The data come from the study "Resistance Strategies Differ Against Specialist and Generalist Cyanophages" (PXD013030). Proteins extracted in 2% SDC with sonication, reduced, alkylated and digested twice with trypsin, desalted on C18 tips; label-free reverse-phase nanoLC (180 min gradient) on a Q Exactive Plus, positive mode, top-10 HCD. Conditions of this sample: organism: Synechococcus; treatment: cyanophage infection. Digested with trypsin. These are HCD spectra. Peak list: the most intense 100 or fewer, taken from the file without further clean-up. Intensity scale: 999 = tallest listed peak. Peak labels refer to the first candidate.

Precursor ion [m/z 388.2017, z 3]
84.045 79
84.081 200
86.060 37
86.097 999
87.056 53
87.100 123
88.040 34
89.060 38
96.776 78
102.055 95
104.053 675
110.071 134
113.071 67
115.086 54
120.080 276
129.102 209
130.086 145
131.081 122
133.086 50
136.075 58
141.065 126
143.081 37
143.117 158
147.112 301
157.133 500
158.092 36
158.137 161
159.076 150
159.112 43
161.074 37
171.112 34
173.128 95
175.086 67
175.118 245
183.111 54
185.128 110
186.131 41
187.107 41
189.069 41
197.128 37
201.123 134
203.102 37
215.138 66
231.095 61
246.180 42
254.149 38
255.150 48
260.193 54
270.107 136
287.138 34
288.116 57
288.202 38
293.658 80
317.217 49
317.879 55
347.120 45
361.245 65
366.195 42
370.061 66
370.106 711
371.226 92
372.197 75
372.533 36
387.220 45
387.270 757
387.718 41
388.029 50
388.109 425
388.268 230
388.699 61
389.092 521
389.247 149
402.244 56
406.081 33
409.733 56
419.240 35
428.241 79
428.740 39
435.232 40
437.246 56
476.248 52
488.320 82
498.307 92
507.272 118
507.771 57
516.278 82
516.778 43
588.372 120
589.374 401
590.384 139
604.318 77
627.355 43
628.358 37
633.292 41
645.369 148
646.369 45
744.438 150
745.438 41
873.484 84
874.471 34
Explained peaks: 84.045 -> E-H2O immonium; 84.081 -> K-NH3 immonium; 86.097 -> L/I immonium; 87.100 -> L/I immonium 13C; 102.055 -> E immonium; 104.053 -> M immonium; 110.071 -> H immonium; 120.080 -> F immonium; 129.102 -> y_1-H2O; 130.086 -> y_1-NH3; 147.112 -> y_1; 161.074 -> a_2; 189.069 -> b_2; 260.193 -> y_2; 270.107 -> internal-GTE-H2O; 288.116 -> internal-GTE; 361.245 -> y_3; 428.241 -> y_7-H2O(2+); 428.740 -> y_7-H2O(2+) 13C; 437.246 -> y_7(2+); 498.307 -> y_4; 507.272 -> y_9-H2O(2+); 507.771 -> y_9-H2O(2+) 13C; 516.278 -> y_9(2+); 516.778 -> y_9(2+) 13C; 627.355 -> y_5-H2O; 645.369 -> y_5; 646.369 -> y_5 13C; 744.438 -> y_6; 745.438 -> y_6 13C; 873.484 -> y_7
Putative IDs:
1. MGTEVFHTLK [near certain]
Formula: C52H83N13O15S | Calculated mass: 1161.5852 Da | Share of listed intensity explained: 38% | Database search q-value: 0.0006